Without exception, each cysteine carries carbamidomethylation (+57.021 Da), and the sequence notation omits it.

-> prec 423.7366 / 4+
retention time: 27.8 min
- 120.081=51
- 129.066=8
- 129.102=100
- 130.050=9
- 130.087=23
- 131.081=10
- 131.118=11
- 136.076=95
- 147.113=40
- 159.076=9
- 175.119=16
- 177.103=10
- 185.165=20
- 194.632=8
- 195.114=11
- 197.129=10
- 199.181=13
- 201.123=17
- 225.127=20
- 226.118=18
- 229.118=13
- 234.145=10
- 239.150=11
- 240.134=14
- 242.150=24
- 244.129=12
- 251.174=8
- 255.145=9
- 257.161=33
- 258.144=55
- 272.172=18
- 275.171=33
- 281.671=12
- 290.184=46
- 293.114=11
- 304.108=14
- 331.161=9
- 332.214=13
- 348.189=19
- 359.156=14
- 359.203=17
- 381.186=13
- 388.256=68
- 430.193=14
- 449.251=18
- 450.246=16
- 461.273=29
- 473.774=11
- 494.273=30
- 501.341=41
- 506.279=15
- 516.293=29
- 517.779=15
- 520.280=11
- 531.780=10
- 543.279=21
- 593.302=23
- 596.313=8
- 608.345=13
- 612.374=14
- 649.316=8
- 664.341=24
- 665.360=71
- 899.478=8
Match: DKDALKVEYEIIQK
Certainty: 0.99
Molecular formula: C76H126N18O25
Calculated mass: 1690.9142 Da
Matched intensity: 46%
Backbone bonds with an ion: 10 of 13
Protein: Uncharacterized protein (pdam_00001018, A0A3M6T619)
Location: 2478-2491
Observed mass: 1690.917 Da
Order not fixed by the main ion series: D1-K2, K6-E8
Peak assignments: 129.102 = y1-H2O, 130.087 = y1-NH3, 136.076 = imm Y, 147.113 = y1, 194.632 = y3^2, 226.118 = b2-H2O, 244.129 = b2, 251.174 = y4^2, 257.161 = y2-H2O, 258.144 = y2-NH3, 275.171 = y2, 331.161 = a3, 359.156 = b3, 388.256 = y3, 430.193 = b4, 450.246 = b8^2, 501.341 = y4, 520.280 = int(KVEY), 531.780 = b9^2, 543.279 = b5, 612.374 = y5-H2O, 899.478 = b8
Apparently also in the isolation window: KHDLIGFLNSK (3+, m/z 424.57): 234.145 = y2, 348.189 = y3, 381.186 = b3, 461.273 = y4, 494.273 = b4, 608.345 = y5, 665.360 = y6

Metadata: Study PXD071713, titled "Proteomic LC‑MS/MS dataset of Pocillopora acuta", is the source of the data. This one is from Pocillopora acuta. Conditions of this sample: material: whole larvae (pool of 10); time: planula larva. Digestion was done with trypsin. Spectra were acquired by HCD fragmentation; the instrument was Q Exactive HF.